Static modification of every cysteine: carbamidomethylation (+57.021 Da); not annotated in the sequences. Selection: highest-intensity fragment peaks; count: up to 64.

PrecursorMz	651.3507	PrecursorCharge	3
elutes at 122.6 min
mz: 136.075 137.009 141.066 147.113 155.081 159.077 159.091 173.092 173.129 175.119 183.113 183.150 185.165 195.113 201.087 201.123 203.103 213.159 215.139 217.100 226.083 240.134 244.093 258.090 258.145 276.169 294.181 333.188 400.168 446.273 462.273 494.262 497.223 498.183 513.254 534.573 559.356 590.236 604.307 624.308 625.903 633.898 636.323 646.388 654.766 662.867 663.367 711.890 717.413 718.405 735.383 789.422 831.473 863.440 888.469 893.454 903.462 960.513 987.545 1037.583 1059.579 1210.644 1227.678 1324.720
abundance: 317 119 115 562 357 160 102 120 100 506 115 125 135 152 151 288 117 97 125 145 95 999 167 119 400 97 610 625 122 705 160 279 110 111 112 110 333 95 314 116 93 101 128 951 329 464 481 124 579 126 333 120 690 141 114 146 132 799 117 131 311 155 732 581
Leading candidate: TVLCGPPPAVENASLIGTR (99%)
PTMs: only the fixed ones | Chemical formula: C84H142N24O27S | Theoretical neutral mass: 1951.0197 Da | Mass error: +5.4 ppm | Intensity explained: 60% | Backbone bonds with an ion: 13 of 18 | From protein: Neurocan core protein (NCAN, H9FQA9) | Residues: 1211-1229 | Measured neutral mass: 1951.030 Da | Peptide ends: one end was not made by the enzyme | Residues whose order the peaks leave open: T1-V2, L3-P6, P8-A9
Peak labels: 646.388 is y6, 960.513 is y9, 1227.678 is y12, 446.273 is y4, 831.473 is y8, 333.188 is y3, 1324.720 is y13, 717.413 is y7, 175.119 is y1, 663.367 is y13++ iso1, 662.867 is y13++, 155.081 is internal GP, 559.356 is y5, 1059.579 is y10, 201.123 is b2, 494.262 is internal PPAVE, 244.093 is internal EN, 159.077 is internal AS, 462.273 is internal PPPAV, 1210.644 is y12-NH3, 195.113 is internal PP, 893.454 is b9, 185.165 is internal VL-CO, 183.113 is b2-H2O, 141.066 is internal AS-H2O, 513.254 is b5-H2O, 173.129 is a2, 213.159 is internal VL, 276.169 is y2, 226.083 is internal EN-H2O

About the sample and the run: Species in the dataset: Macaca mulatta and Rattus norvegicus. The digesting enzyme was trypsin. Instrument = Q Exactive.